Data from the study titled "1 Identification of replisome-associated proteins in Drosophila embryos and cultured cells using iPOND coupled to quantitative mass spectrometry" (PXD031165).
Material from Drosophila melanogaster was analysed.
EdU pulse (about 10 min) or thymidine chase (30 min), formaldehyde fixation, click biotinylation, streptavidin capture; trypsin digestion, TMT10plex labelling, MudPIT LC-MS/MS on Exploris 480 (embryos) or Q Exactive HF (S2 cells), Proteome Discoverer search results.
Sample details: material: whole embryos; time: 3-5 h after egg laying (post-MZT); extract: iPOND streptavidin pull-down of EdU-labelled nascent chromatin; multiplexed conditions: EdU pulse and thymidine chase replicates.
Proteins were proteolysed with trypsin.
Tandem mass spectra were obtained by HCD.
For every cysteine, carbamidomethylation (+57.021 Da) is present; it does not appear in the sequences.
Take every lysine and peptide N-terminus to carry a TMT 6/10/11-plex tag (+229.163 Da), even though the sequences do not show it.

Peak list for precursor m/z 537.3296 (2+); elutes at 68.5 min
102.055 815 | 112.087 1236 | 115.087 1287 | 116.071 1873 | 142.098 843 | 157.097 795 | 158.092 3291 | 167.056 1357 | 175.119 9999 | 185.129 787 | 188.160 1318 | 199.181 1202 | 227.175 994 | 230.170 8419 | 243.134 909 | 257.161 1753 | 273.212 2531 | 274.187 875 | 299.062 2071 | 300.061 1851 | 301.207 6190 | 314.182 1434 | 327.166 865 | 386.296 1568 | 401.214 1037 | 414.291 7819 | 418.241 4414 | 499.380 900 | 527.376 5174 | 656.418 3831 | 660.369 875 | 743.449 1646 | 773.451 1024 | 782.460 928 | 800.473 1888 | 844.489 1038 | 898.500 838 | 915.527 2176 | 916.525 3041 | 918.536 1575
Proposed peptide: ALLESGVR
Confidence: 0.99
Mods: only the fixed ones; Chemical formula: C44[13C]4H85N12[15N]O14; Precursor error: +0.3 ppm; Share of listed intensity explained: 77%; Bond coverage: 7 of 7; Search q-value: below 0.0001; Stretches of unproven order: none
Fragment assignments:
102.055 815 "imm. E" | 112.087 1236 "imm. R-17" | 115.087 1287 "?" | 116.071 1873 "?" | 142.098 843 "?" | 157.097 795 "int(GV)" | 158.092 3291 "y1-17" | 167.056 1357 "?" | 175.119 9999 "y1" | 185.129 787 "?" | 188.160 1318 "?" | 199.181 1202 "int(LL-28)" | 227.175 994 "int(LL)" | 230.170 8419 "whole tag" | 243.134 909 "int(LE)" | 257.161 1753 "y2-17" | 273.212 2531 "a1" | 274.187 875 "y2" | 299.062 2071 "?" | 300.061 1851 "?" | 301.207 6190 "b1" | 314.182 1434 "y3-17" | 327.166 865 "?" | 386.296 1568 "a2" | 401.214 1037 "y4-17" | 414.291 7819 "b2" | 418.241 4414 "y4" | 499.380 900 "a3" | 527.376 5174 "b3" | 656.418 3831 "b4" | 660.369 875 "y6" | 743.449 1646 "b5" | 773.451 1024 "y7" | 782.460 928 "b6-18" | 800.473 1888 "b6" | 844.489 1038 "?" | 898.500 838 "?" | 915.527 2176 "?" | 916.525 3041 "?" | 918.536 1575 "?"